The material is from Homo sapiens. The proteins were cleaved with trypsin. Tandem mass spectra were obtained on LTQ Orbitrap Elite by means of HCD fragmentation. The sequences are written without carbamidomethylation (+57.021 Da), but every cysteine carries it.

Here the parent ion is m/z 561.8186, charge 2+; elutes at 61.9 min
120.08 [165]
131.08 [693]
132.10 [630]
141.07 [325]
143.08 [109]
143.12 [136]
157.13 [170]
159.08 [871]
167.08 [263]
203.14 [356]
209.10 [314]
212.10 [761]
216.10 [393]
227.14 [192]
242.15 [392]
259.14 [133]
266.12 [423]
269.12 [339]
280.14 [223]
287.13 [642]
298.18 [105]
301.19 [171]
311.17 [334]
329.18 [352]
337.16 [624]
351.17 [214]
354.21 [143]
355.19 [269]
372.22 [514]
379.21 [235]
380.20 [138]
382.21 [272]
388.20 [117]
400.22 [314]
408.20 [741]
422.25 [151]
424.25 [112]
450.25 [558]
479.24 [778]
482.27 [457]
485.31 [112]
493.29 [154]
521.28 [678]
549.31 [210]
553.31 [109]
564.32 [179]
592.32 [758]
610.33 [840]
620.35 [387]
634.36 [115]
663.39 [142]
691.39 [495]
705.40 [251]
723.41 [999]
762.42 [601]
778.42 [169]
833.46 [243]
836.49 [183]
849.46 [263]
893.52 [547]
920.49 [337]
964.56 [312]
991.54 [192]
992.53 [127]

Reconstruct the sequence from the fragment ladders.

The precursor at m/z 561.8186 with charge 2+ has a neutral mass of 1121.623 Da.

y ions in order from the C-terminus, measured from water plus a proton (19.018):
y1 132.10: +113.08 = L/I
y2 203.14: +71.04 = A
y 482.27: +279.13 = an unresolved gap
y 553.31: +71.04 = A
y 610.33: +57.02 = G
y 723.41: +113.08 = L/I
y 836.49: +113.08 = L/I
y 893.52: +57.03 = G
y 964.56: +71.04 = A
Whole peptide (MH+) minus the last y ion: 158.07 = maybe A + S, or G + T; order not shown

Reading from the N-terminal end, the b series starts at a proton (1.007):
b2 159.08: +158.07 = maybe A + S, or G + T; order not shown
b 287.13: +128.05 = maybe Q, or A + G; order not shown
b 400.22: +113.09 = L/I
b 778.42: +378.20 = an unresolved gap
b 849.46: +71.04 = A
b 920.49: +71.03 = A
Whole peptide (MH+, less water) minus the last b ion: 184.13 = maybe A + L/I; order not shown

Joining the ladders at b 778.42 and y 482.27: 137.05 = H

Putting the steps together: <gap 158.07>AGLLGAHAAAL. This is not a full sequence. Read L as L or I.

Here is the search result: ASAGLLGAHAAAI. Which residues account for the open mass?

- AS: calculated 158.069, observed 158.07
Total: 1121.619 Da calculated, 1121.623 Da from the precursor.

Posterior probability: 0.99
Labelled peaks:
132.10: y1
203.14: y2
482.27: y5
553.31: y6
610.33: y7
723.41: y8
836.49: y9
893.52: y10
964.56: y11
159.08: b2
287.13: b4
400.22: b5
778.42: b9
849.46: b10
920.49: b11
141.07: b2-H2O
212.10: b3-H2O
269.12: b4-H2O
382.21: b5-H2O
131.08: a2
259.14: a4
372.22: a5
143.08: internal AA
209.10: internal AH
216.10: internal SAG
242.15: internal AGL
266.12: internal GAH
329.18: internal SAGL
337.16: internal GAHA
379.21: internal LGAH